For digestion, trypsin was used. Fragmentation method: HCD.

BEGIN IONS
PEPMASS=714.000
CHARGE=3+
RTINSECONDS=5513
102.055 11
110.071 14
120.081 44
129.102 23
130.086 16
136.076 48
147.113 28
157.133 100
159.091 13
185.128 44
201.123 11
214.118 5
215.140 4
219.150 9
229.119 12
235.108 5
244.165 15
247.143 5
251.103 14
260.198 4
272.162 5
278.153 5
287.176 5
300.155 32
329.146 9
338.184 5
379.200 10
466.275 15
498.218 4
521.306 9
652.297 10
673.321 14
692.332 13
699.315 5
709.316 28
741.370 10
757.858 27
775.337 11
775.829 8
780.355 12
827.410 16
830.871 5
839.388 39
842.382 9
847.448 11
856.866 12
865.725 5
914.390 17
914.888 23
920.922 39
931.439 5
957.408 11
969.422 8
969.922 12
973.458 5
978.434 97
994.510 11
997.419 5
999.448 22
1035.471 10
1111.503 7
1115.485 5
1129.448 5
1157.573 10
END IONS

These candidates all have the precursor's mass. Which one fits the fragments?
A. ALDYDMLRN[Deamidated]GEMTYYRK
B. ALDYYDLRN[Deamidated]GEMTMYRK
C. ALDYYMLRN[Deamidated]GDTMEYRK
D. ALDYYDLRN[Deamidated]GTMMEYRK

ALDYYMLRN[Deamidated]GDTMEYRK, labeled C. b and y ions matched to peaks: 7 for A, 8 for B, 11 for C and 8 for D.

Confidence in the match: 0.99
Interpreted peaks:
102.055	imm E
129.102	y1-18
130.086	y1-17
136.076	imm Y
147.113	y1
157.133	a2
185.128	b2
201.123	internal LD-28
229.119	internal LD
272.162	a3
300.155	b3
466.275	y3
692.332	y11^2+
757.858	y12^2+
827.410	y6
830.871	y13-17^2+
839.388	y13^2+
920.922	y14^2+
969.422	y15-18^2+
969.922	y15-17^2+
978.434	y15^2+
999.448	y8